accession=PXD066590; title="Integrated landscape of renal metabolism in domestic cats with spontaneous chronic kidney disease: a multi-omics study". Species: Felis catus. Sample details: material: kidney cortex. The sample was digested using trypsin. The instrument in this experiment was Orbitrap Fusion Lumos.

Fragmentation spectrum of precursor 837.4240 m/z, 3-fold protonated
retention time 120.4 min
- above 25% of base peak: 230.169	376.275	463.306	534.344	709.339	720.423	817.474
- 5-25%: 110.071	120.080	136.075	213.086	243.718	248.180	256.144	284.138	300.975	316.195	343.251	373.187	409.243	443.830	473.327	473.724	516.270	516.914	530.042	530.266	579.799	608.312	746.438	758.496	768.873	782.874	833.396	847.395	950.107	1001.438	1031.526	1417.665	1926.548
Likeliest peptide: (tmt)-DRDENSIVGSDFEPWASK(tmt)
P(correct): 99%
Modifications: a TMT 6/10/11-plex tag on the N-terminus and a TMT 6/10/11-plex tag on K18 | Formula: C104[13C]8H170N26[15N]2O37 | Precursor mass error: +0.4 ppm | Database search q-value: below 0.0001 | Protein match: VPS35 endosomal protein-sorting factor-like (VPS35L, A0ABI7ZDQ0) | Residues: 99-116 | Organism: Felis catus | Precursor neutral mass: 2509.250 Da | Residues the ladder does not order: D1-E4, N5-S6, S10-D11
Identified fragments:
mz,ion
817.47,y5
709.34,b11^2
534.34,y3
230.17,cleaved tag
463.31,y2
376.28,y1
720.42,y4
847.40,b13^2
579.80,b8^2
473.72,b6^2
530.27,b7^2
782.87,b12^2
1417.67,b11
256.14,int(PW-CO)
120.08,imm F
284.14,int(PW)
409.24,y5^2
608.31,b9^2
373.19,b4^2